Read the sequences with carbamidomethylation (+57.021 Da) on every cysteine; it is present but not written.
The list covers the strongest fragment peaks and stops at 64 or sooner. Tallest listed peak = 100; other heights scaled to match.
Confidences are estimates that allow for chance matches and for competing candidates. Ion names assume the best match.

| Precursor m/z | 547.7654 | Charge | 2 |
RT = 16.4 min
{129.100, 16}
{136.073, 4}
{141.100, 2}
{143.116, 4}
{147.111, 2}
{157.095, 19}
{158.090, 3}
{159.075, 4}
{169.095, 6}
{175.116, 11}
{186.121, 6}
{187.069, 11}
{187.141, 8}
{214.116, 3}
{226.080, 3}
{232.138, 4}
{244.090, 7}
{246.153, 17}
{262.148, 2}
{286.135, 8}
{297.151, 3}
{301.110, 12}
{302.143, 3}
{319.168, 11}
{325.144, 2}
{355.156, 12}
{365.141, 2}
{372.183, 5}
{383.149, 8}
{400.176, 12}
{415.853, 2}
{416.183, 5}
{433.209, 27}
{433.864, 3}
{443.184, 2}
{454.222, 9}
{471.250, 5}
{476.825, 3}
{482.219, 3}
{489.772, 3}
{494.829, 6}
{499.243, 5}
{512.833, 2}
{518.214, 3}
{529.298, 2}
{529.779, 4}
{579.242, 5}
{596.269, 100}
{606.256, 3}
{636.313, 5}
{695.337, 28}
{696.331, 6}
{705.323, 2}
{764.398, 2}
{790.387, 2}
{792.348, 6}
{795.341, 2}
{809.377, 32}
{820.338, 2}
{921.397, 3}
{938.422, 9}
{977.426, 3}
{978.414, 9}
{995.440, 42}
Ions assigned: 129.100 [a2] | 136.073 [imm. Y] | 157.095 [b2] | 158.090 [y1-NH3] | 159.075 [internal-GE-CO] | 175.116 [y1] | 186.121 [internal-NV-CO] | 187.069 [internal-GE] | 214.116 [internal-NV] | 226.080 [internal-EN-H2O] | 232.138 [y2] | 244.090 [internal-EN] | 286.135 [b3] | 301.110 [internal-GEN] | 302.143 [y3-NH3] | 319.168 [y3] | 365.141 [internal-YNS] | 372.183 [a4] | 383.149 [b4-NH3] | 400.176 [b4] | 416.183 [y4-NH3] | 433.209 [y4] | 471.250 [a5] | 482.219 [b5-NH3] | 499.243 [b5] | 579.242 [y5-NH3] | 596.269 [y5] | 695.337 [y6] | 792.348 [y7-NH3] | 809.377 [y7] | 921.397 [y8-NH3] | 938.422 [y8] | 977.426 [y9-H2O] | 978.414 [y9-NH3] | 995.440 [y9]
Ranking:
1. VGENVYNSGR	99%
Modified residues: none; Molecular formula: C45H71N15O17; Share of listed intensity explained: 78%; Bond coverage: 9 of 9

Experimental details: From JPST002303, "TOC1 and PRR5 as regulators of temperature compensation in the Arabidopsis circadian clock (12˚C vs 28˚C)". Species: Arabidopsis thaliana. Proteins were proteolysed with trypsin. The peptide ions were fragmented by HCD; the mass spectrometer was Orbitrap Exploris 480.